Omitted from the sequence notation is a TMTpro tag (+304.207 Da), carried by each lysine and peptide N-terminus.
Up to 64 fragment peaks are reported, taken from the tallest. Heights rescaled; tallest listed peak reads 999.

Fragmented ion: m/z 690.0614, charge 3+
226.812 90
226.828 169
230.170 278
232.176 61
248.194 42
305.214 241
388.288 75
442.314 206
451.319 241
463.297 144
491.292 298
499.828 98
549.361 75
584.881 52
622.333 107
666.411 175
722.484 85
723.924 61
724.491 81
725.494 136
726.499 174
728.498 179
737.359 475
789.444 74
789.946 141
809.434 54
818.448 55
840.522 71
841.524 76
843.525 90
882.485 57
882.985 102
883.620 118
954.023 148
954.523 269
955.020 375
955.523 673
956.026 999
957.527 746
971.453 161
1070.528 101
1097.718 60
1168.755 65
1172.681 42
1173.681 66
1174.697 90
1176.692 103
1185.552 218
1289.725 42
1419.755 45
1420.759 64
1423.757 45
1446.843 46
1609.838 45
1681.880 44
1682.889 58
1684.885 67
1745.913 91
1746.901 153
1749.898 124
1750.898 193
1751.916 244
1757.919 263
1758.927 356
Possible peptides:
- WMDYAVDKK: 0.99
Mods: only the fixed ones | Monoisotopic mass: 2067.1645 Da | Measured neutral mass: 2067.162 Da | Order not fixed by the main ion series: none
Annotation:
b3 737.359
b1 491.292
y1 451.319
whole tag 305.214
b7 1185.552
y2++ 442.314
y6++ 666.411
b5 971.453
a1 463.297
y8++ iso1 789.946
y2 883.620
b2 622.333
b6 1070.528
y3++ 499.828
y4++ 549.361
y8++ 789.444
y5 1168.755
y7++ 723.924
y4 1097.718
b8++ 809.434
y5++ 584.881
y7 1446.843

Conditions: Digestion: trypsin. MS instrument: Orbitrap Fusion Lumos.